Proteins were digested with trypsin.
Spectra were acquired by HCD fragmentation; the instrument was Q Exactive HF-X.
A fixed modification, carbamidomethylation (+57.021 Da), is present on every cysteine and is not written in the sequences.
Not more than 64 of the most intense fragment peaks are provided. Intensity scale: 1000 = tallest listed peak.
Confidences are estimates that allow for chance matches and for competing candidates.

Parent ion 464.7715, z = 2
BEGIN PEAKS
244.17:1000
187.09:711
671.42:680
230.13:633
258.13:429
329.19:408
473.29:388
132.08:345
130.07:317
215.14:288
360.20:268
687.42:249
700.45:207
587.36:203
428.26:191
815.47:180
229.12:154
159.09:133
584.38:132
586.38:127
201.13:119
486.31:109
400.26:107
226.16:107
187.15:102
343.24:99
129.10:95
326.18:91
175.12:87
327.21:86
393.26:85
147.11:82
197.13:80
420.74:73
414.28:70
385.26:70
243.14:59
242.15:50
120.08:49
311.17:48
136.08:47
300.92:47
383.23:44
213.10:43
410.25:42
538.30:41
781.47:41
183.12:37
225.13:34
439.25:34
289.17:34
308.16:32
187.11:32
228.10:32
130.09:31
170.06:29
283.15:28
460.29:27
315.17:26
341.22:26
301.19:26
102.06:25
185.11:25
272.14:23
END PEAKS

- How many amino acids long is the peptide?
  9 amino acid residues.

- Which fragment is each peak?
  147.11,y1 +K
244.17,y2 +P
343.24,y3 +V
414.28,y4 +A
584.38,y6 +GL
671.42,y7 +S
258.13,b2 +AW
129.10,y1-18
130.09,y1-17
226.16,y2-18
327.21,y7-18(2+)
420.74,y8-17(2+)
230.13,a2
242.15,internal GLA
329.19,internal SGLA
341.22,internal GLAV
159.09,immonium W

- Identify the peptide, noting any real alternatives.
  AWSGLAVPK
Reliability: 99%
Probably mixed in: ELTLLANR [z=2] - y1 175.12, b2 243.14, y2 289.17, y3 360.20, y4 473.29, y5 586.38, y6 687.42